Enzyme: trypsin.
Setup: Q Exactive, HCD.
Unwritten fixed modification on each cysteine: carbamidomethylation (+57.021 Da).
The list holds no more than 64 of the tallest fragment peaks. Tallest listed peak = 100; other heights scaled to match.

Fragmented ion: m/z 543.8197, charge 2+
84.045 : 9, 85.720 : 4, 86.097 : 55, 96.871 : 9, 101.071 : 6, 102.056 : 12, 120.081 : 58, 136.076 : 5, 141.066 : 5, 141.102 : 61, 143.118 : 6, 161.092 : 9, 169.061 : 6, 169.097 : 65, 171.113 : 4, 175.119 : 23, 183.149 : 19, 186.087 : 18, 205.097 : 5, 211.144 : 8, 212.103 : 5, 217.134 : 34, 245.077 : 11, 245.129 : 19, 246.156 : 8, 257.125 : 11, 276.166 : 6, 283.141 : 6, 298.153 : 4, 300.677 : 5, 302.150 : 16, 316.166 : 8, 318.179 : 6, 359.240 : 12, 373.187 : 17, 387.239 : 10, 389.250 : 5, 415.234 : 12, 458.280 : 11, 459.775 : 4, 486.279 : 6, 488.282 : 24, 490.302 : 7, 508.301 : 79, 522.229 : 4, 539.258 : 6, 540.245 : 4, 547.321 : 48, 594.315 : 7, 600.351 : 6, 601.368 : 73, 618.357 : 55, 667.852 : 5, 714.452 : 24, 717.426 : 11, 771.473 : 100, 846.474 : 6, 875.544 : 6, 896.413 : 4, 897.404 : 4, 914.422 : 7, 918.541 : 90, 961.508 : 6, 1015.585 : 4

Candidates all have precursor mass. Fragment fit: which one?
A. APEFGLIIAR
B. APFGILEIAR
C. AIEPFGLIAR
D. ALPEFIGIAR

Answer: B (APFGILEIAR). For the b and y ions, the match counts are 8 for A, 13 for B, 6 for C and 5 for D.

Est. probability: 0.99
Labelled peaks: {"84.045": "imm E-H2O", "86.097": "imm L/I", "102.056": "imm E", "120.081": "imm F", "141.102": "a2", "143.118": "int. GI-CO", "169.097": "b2", "171.113": "int. GI", "175.119": "y1", "205.097": "int. FG", "217.134": "int. PF-CO", "245.129": "int. PF", "246.156": "y2", "298.153": "b3-H2O", "302.150": "int. PFG", "316.166": "b3", "318.179": "int. FGI", "359.240": "y3", "373.187": "b4", "415.234": "int. PFGI", "459.775": "y8++", "488.282": "y4", "508.301": "y9++", "601.368": "y5", "714.452": "y6", "771.473": "y7", "918.541": "y8"}